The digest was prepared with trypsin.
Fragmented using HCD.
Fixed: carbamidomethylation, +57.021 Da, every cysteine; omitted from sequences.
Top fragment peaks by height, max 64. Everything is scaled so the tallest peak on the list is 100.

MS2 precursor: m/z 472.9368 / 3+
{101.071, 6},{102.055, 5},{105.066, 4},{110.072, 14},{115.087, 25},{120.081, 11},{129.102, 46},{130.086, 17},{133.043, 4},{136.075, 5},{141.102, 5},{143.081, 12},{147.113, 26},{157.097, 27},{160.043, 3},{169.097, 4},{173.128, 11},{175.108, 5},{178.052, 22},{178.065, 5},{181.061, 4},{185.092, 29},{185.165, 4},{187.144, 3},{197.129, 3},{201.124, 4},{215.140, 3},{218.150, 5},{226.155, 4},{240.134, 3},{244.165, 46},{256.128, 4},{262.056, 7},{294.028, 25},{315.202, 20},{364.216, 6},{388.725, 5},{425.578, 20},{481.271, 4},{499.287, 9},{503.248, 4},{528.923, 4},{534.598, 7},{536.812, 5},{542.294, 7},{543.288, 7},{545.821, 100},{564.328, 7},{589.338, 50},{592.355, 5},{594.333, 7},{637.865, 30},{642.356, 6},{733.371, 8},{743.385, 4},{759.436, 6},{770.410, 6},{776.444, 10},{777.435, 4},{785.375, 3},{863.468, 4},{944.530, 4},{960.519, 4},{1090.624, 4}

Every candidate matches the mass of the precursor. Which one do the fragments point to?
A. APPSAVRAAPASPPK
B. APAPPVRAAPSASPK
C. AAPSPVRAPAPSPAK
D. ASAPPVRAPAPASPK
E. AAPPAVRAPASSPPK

AAPSPVRAPAPSPAK (C). In terms of matched b and y ions, the counts are 4 for A, 5 for B, 9 for C, 5 for D and 6 for E.

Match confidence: 0.99
Marked peaks:
147.113	y_1
218.150	y_2
315.202	y_3
499.287	y_5
545.821	y_11²⁺
589.338	y_12²⁺
637.865	y_13²⁺
425.578	y_13³⁺
143.081	b_2
240.134	b_3
129.102	y_1-H2O
130.086	y_1-NH3
201.124	y_2-NH3
536.812	y_11-H2O²⁺
543.288	b_12-NH3²⁺
115.087	a_2
141.102	int. AP-CO
157.097	int. PS-CO
169.097	int. AP
185.092	int. PS
197.129	int. PV
256.128	int. APS
592.355	int. PVRAPA